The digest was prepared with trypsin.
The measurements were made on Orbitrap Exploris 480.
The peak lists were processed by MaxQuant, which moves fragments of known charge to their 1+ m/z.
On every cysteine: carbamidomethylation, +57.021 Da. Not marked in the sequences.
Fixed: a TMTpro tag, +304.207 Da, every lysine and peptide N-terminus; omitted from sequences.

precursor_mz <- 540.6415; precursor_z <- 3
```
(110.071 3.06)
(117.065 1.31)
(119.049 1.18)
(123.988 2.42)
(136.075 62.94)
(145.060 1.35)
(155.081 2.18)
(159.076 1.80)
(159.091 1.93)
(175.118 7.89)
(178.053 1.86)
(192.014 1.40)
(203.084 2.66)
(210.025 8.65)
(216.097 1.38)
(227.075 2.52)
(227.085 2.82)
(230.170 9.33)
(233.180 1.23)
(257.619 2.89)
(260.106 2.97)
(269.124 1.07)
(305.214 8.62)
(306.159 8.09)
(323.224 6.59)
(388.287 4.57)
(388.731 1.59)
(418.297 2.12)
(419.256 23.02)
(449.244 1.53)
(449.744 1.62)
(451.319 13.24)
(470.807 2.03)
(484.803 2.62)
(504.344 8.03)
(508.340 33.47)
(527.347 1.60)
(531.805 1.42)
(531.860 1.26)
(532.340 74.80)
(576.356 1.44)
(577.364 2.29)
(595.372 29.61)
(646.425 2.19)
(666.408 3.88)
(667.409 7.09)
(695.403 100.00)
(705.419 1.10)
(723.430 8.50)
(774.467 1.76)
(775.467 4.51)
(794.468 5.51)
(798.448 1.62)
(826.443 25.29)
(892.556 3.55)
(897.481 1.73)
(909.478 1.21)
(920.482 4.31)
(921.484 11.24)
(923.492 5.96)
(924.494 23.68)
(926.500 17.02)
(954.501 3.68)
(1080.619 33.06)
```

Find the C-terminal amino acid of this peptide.
That is lysine (K).

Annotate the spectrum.
451.319 [y1 +K], 508.340 [y2 +G], 595.372 [y3 +S], 666.408 [y4 +A], 723.430 [y5 +G], 794.468 [y6 +A], 419.256 [b1 +N], 532.340 [b2 +I], 695.403 [b3 +Y], 826.443 [b4 +M], 897.481 [b5 +A], 954.501 [b6 +G], 577.364 [y3-H2O], 705.419 [y5-H2O], 388.731 [y6-H2O^2], 504.344 [a2], 667.409 [a3], 798.448 [a4], 926.500 [a6], 117.065 [int. SG-CO], 145.060 [int. SG], 159.076 [int. AS], 203.084 [int. MA], 216.097 [int. GAS], 260.106 [int. MAG], 136.075 [Imm-Y], 305.214 [intact tag]

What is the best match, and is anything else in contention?
NIYMAGASGK (0.99)